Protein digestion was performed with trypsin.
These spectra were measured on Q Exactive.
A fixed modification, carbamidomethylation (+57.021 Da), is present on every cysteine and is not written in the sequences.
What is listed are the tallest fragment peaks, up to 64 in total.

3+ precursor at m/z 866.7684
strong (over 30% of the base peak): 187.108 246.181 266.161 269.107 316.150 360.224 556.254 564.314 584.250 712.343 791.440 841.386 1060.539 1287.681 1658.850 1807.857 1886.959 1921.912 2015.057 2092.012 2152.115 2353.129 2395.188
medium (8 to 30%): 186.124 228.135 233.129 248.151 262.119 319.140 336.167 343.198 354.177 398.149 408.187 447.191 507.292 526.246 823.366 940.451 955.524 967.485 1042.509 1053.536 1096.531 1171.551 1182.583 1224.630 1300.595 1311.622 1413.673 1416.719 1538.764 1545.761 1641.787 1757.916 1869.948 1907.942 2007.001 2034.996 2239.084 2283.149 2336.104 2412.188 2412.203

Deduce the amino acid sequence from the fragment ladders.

The 3+ precursor at m/z 866.7684 corresponds to a neutral mass of 2597.283 Da.

y ladder, read from the C-terminal end, beginning with water plus a proton (19.018):
y2 246.181: +227.163 = a gap consistent with K + V
y3 360.224: +114.043 = N
y4 507.292: +147.068 = F
y5 564.314: +57.022 = G
y7 791.440: +227.126 = a gap consistent with A + R, or L/I + N, or Q + V
y? 1060.539: +269.099 = unidentified residues
y? 1287.681: +227.142 = a gap consistent with A + R, or L/I + N, or Q + V
y? 1416.719: +129.038 = E
y? 1545.761: +129.042 = E
y? 1658.850: +113.089 = L/I
y? 1757.916: +99.066 = V
y? 1886.959: +129.043 = E
y? 2015.057: +128.098 = K
y? 2152.115: +137.058 = H
y? 2283.149: +131.034 = M
y? 2412.203: +129.054 = E
Final y -> MH+: 186.09 = a gap consistent with W, or S + V

With a proton (1.007) as the starting point, the b ladder from the N-terminus reads:
b2 187.108: +186.101 = a gap consistent with S + V
b3 316.150: +129.042 = E
b4 447.191: +131.041 = M
b5 584.250: +137.059 = H
b6 712.343: +128.093 = K
b7 841.386: +129.043 = E
b8 940.451: +99.065 = V
b9 1053.536: +113.085 = L/I
b10 1182.583: +129.047 = E
b11 1311.622: +129.039 = E
b13 1538.764: +227.142 = a gap consistent with A + R, or L/I + N, or Q + V
b? 1807.857: +269.093 = unidentified residues
b? 1921.912: +114.055 = N
b? 2034.996: +113.084 = L/I
b? 2092.012: +57.016 = G
b? 2239.084: +147.072 = F
b? 2353.129: +114.045 = N
(MH+ - H2O) less the final b ion: 227.15 = a gap consistent with A + R, or K + V

These singly charged ions give only part of the sequence: <gap 186.101>EMHKEVLEE<gap 227.142><gap 269.093>NLGFN<gap 227.163>. I and L are not distinguished.

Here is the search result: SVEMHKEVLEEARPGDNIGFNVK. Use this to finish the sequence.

Gap 186.101 -> SV (186.100)
Gap 227.142 -> AR (227.138)
Gap 269.093 -> PGD (269.101)
Gap 227.163 -> VK (227.163)
Whole peptide: calculated 2597.291 Da, measured 2597.283.

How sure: firm
Peaks accounted for:
ion	m/z
y2	246.181
y3	360.224
y4	507.292
y5	564.314
y7	791.440
y10	1060.539
y12	1287.681
y13	1416.719
y14	1545.761
y15	1658.850
y16	1757.916
y17	1886.959
y18	2015.057
y19	2152.115
y20	2283.149
y21	2412.203
b2	187.108
b3	316.150
b4	447.191
b5	584.250
b6	712.343
b7	841.386
b8	940.451
b9	1053.536
b10	1182.583
b11	1311.622
b13	1538.764
b16	1807.857
b17	1921.912
b18	2034.996
b19	2092.012
b20	2239.084
b21	2353.129
y3-NH3	343.198
y17-NH3	1869.948
y21-NH3	2395.188
b21-NH3	2336.104
a5	556.254
a18	2007.001
int NI	228.135
int FN	262.119
int HK	266.161
int MH	269.107
int GFN	319.140
int EMH	398.149
int EMHK	526.246